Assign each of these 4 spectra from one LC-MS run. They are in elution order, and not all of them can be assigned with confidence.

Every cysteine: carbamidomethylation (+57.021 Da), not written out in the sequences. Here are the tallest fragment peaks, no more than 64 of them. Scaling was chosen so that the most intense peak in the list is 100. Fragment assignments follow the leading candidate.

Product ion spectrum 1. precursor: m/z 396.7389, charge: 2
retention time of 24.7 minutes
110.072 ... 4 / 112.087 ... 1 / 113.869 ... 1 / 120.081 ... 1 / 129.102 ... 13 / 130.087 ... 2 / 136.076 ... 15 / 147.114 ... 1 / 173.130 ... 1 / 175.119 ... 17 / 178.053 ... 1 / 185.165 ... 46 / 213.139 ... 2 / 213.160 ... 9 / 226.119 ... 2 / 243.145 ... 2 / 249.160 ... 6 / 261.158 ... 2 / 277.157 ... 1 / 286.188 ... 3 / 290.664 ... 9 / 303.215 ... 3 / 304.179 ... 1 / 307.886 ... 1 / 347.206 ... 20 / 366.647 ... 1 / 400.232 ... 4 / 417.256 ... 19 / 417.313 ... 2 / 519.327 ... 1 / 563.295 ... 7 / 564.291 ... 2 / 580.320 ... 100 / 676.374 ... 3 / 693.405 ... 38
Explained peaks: [(147.114, "y1+ +K"), (303.215, "y2+ +R"), (417.256, "y4+ +GG"), (580.320, "y5+ +Y"), (290.664, "y5++"), (693.405, "y6+ +L"), (347.206, "y6++"), (213.160, "b2+ +VL"), (129.102, "y1-H2O+"), (130.087, "y1-NH3+"), (286.188, "y2-NH3+"), (400.232, "y4-NH3+"), (563.295, "y5-NH3+"), (676.374, "y6-NH3+"), (185.165, "a2+"), (249.160, "int(LY-CO)"), (277.157, "int(LY)"), (112.087, "R-NH3 immonium"), (136.076, "Y immonium")]
ID: VLYGGRK
Estimated probability: 90%
Theoretical neutral mass: 791.4654 Da
Bonds covered: 5 of 6
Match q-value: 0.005

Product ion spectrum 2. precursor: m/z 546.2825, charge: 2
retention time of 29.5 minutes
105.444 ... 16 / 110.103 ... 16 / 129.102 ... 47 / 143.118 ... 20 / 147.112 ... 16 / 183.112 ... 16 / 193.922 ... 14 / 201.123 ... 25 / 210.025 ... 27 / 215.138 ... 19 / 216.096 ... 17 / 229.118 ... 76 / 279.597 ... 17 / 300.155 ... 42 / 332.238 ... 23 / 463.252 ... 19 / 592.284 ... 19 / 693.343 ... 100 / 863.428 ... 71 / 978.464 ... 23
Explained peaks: [(147.112, "y1+ +K"), (693.343, "y6+"), (863.428, "y8+ +GI"), (978.464, "y9+ +D"), (229.118, "b2+ +ID"), (129.102, "y1-H2O+"), (201.123, "a2+")]
ID: IDGIPMFNGK
Estimated probability: 80%
Could also be: anything else (confidence 20%)

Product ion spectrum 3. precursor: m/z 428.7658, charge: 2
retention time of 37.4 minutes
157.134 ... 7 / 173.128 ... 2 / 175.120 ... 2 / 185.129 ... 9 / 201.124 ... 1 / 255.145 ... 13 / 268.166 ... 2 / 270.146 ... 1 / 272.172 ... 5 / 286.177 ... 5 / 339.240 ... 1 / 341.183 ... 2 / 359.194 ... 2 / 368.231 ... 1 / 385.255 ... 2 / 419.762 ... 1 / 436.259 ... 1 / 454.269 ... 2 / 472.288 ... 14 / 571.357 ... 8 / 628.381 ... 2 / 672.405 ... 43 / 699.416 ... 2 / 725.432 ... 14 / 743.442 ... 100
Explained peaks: [(175.120, "y1+ +R"), (272.172, "y2+ +P"), (385.255, "y3+ +L"), (472.288, "y4+ +S"), (201.124, "b2+ +VT"), (255.145, "y2-NH3+"), (368.231, "y3-NH3+"), (454.269, "b5-H2O+"), (173.128, "a2+"), (419.762, "precursor-H2O++")]
ID: VTIASLPR
Estimated probability: 85%
Could also be: anything else (confidence 15%)
Theoretical neutral mass: 855.5178 Da
Bonds covered: 5 of 7

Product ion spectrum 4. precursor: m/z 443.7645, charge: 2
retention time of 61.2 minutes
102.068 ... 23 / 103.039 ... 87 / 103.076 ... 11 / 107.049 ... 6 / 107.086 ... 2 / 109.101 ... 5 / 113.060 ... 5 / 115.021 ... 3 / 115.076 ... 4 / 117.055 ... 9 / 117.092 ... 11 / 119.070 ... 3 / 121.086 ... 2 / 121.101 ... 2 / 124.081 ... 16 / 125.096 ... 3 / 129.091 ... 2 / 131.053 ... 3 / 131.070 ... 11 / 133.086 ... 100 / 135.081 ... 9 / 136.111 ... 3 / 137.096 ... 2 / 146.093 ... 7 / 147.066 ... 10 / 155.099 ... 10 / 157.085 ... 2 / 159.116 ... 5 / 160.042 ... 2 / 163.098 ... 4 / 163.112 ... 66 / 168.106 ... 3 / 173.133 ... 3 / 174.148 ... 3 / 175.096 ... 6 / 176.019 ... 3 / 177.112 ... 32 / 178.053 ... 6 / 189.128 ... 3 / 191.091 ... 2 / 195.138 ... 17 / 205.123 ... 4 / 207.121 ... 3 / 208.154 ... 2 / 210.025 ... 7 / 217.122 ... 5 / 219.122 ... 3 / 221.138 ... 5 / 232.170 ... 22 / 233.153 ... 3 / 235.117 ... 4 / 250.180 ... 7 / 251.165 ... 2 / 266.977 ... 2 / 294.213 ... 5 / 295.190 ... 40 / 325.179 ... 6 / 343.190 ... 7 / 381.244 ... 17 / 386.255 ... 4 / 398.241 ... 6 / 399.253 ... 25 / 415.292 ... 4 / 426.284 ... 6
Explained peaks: none made
ID: none found

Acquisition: The sample was digested using trypsin. Precursors were fragmented using HCD; instrument: Q Exactive.